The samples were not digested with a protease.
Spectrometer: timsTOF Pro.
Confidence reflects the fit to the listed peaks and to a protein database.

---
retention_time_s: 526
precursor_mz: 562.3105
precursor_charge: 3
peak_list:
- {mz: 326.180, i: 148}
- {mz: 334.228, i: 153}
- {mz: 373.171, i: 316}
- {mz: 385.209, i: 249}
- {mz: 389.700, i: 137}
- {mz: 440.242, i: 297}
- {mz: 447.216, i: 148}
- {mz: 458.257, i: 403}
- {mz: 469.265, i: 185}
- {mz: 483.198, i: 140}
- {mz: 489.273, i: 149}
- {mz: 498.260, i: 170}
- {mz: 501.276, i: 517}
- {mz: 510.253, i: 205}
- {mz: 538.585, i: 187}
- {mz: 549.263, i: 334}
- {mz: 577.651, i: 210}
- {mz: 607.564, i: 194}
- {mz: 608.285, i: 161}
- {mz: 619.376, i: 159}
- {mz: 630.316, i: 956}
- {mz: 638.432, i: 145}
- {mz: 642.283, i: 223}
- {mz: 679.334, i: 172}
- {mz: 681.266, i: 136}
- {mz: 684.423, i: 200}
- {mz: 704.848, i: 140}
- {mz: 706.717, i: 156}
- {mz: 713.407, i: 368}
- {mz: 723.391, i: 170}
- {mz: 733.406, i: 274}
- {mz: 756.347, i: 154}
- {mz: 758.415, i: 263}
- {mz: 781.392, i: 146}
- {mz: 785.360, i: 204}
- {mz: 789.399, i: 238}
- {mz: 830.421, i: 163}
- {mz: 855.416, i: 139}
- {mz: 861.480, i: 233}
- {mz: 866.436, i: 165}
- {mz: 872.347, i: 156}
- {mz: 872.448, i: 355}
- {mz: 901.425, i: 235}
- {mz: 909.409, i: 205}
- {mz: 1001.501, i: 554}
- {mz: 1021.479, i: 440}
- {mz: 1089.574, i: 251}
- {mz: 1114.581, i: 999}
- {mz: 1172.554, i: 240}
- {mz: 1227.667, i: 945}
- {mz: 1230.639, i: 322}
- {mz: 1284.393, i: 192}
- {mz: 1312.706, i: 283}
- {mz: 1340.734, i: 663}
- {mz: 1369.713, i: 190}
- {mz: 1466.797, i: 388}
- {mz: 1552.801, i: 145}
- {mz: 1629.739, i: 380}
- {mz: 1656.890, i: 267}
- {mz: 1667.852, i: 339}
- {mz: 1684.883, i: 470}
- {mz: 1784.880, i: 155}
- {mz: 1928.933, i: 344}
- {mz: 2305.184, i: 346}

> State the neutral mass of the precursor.
M = (m/z − 1.00728) × 3 = 1683.910 Da.

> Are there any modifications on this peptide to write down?
Nope.

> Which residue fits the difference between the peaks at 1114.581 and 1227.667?
Between the peaks lies a gap of 113.086, matching leucine or isoleucine (L/I), for which the residue mass is 113.084.

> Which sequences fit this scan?
TDKLIIENQEKPRT (confident, 99%)

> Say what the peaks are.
{"b4-18": 440.242, "b4": 458.257, "b6": 684.423, "y6": 758.415, "y7-17": 855.416, "y7": 872.448, "y8": 1001.501, "y9": 1114.581, "y10": 1227.667, "b11": 1312.706, "y11": 1340.734}

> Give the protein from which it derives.
LYR motif-containing protein 4 (Lyrm4, Q8K215), residues 78 to 91.

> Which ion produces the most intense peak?
It is y9 at m/z 1114.581: the last 9 residues (IENQEKPRT), charge 1+.